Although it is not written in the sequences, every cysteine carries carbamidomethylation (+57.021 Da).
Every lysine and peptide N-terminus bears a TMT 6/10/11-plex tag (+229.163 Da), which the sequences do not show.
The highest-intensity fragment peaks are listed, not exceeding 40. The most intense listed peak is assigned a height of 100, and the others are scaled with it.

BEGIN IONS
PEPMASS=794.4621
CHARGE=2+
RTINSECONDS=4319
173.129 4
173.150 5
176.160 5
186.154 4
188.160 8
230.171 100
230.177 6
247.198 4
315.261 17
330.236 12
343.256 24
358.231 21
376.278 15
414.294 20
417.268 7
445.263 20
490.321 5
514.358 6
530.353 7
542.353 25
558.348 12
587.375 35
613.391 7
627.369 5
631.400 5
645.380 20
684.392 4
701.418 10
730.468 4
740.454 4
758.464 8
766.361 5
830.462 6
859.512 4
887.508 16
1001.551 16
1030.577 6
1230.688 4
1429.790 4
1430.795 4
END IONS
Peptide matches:
- QSLSLENPNK	99%
Elemental formula: C63[13C]8H120N16[15N]2O22
Theoretical neutral mass: 1586.9034 Da
Bond coverage: 9 of 9
Protein: 5'-nucleotidase SurE (surE, B8FYS8)
Location: 242-251
Protein's organism: Desulfitobacterium hafniense
Measured neutral mass: 1586.910 Da
Order taken from the database: none
Fragment matches:
| m/z | ion |
|---|---|
| 230.171 | intact tag |
| 587.375 | y3 |
| 358.231 | b1 |
| 645.380 | b4 |
| 445.263 | b2 |
| 1001.551 | b7 |
| 887.508 | b6 |
| 376.278 | y1 |
| 330.236 | a1 |
| 558.348 | b3 |
| 701.418 | y4 |
| 758.464 | b5 |
| 417.268 | a2 |
| 530.353 | a3 |
| 830.462 | y5 |
| 1030.577 | y7 |
| 627.369 | b4-H2O |
| 490.321 | y2 |
| 740.454 | b5-H2O |
| 859.512 | a6 |
| 730.468 | a5 |
| 1230.688 | y9 |
| 684.392 | y4-NH3 |

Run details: Biological source: Desulfitobacterium hafniense DCB-2. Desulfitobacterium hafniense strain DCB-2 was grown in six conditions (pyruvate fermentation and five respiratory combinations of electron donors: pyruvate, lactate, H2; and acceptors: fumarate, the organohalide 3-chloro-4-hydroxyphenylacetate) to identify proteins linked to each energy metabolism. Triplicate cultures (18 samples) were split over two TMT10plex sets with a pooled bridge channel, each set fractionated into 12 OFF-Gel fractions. The protease used was trypsin. Fragment spectra were generated by HCD and measured on Orbitrap Fusion Lumos.